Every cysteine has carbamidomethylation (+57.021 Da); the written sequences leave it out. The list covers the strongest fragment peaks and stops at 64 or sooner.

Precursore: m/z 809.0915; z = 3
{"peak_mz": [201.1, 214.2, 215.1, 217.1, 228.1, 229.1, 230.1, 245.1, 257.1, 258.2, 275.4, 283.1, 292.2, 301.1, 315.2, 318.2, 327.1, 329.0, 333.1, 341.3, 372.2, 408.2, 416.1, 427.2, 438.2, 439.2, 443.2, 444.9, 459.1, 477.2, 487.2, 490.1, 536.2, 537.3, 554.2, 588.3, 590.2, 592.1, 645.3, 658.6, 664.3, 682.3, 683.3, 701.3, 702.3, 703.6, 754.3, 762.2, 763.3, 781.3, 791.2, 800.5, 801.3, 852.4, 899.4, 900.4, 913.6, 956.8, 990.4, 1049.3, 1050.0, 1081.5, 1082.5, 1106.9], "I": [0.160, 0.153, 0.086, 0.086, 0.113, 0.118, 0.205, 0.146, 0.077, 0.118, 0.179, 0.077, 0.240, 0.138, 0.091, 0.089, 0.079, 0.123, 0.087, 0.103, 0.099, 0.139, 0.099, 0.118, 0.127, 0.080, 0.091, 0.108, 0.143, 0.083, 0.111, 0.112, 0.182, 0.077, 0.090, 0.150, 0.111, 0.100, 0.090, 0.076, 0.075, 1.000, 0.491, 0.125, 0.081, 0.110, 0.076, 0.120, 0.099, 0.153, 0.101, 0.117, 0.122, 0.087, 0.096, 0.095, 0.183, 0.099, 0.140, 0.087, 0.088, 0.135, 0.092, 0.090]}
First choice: AAADGGASGFILNAQTQAVPFYKK
Est. probability: 99%
Alternatives: none
PTMs: none | Elemental formula: C110H169N29O33 | Precursor mass error: +3.7 ppm | Intensity explained: 30% | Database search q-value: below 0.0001 | Precursor neutral mass: 2424.253 Da
Ions assigned: y2-H2O 257.1, b4 329.0, y3 438.2, b6 443.2, y5 682.3, y5 isotope 683.3, y13^2 754.3, y6 781.3, y7 852.4, y17^2 956.8, y9 1081.5, y9 isotope 1082.5

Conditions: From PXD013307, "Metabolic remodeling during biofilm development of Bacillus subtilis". Source organism: Bacillus subtilis subsp. subtilis NCIB 3610 = ATCC 6051 = DSM 10. The sample: strain: NCIB 3610; material: pellicle biofilm cells; time: 28 h. Peptides were generated by digestion with trypsin. The fragmentation method was HCD. Fragment m/z values are accurate only to about 0.5.